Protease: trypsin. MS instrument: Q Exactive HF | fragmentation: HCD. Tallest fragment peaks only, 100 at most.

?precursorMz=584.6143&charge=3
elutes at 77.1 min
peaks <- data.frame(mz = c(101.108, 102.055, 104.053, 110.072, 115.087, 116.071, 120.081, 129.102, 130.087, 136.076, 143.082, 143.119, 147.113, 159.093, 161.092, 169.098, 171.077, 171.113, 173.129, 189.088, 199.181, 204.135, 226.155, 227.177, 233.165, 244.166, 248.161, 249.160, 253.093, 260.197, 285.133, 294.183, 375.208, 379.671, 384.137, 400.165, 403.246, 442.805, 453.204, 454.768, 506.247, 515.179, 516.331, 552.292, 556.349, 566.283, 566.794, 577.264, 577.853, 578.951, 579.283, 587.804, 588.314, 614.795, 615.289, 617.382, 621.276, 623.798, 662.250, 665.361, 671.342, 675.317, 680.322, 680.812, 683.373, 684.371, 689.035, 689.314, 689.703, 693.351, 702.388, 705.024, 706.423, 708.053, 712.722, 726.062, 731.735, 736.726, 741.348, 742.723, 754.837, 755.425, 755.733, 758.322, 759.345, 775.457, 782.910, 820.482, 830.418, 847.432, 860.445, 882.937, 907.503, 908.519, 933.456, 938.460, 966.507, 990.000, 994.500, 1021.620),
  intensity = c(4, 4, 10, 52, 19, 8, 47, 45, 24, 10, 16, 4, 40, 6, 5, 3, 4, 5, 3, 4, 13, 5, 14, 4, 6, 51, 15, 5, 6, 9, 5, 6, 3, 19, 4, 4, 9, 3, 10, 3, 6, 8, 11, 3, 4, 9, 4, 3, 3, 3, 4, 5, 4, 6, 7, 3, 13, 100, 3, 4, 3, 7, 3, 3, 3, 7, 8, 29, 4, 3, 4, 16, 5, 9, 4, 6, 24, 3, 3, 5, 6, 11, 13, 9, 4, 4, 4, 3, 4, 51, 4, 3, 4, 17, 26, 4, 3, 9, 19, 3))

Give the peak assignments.
147.11 -> y1 +K; 244.17 -> y2 +P; 375.21 -> y3 +M; 506.25 -> y4 +M; 621.28 -> y5 +D; 379.67 -> y6^2 +H; 453.20 -> y7^2 +F; 403.25 -> b3 +RVF; 516.33 -> b4 +I; 617.38 -> b5 +T; 847.43 -> b7 +DD; 994.50 -> b8 +F; 566.28 -> b9^2 +H; 623.80 -> b10^2 +D; 689.31 -> b11^2 +M; 754.84 -> b12^2 +M; 129.10 -> y1-H2O; 130.09 -> y1-NH3; 226.16 -> y2-H2O; 614.80 -> b10-H2O^2; 615.29 -> b10-NH3^2; 966.51 -> a8; 253.09 -> int(HD); 285.13 -> int(FH); 400.17 -> int(DFH); 515.18 -> int(HDMM); 101.11 -> imm(K); 104.05 -> imm(M); 110.07 -> imm(H); 120.08 -> imm(F)

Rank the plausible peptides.
  RVFITDDFHDMMPK (firm, 99%)

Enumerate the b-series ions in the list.
b3, b4, b5, b7, b8, b9, b10, b11 and b12.

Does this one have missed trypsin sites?
Cleavage did not occur after R1; the total is 1.

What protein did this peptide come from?
Endoplasmin (Hsp90b1, P08113), residues 415 to 428.

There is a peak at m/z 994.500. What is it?
Peak at m/z 994.500, assigned b8: the first 8 residues (RVFITDDF), charge 1+.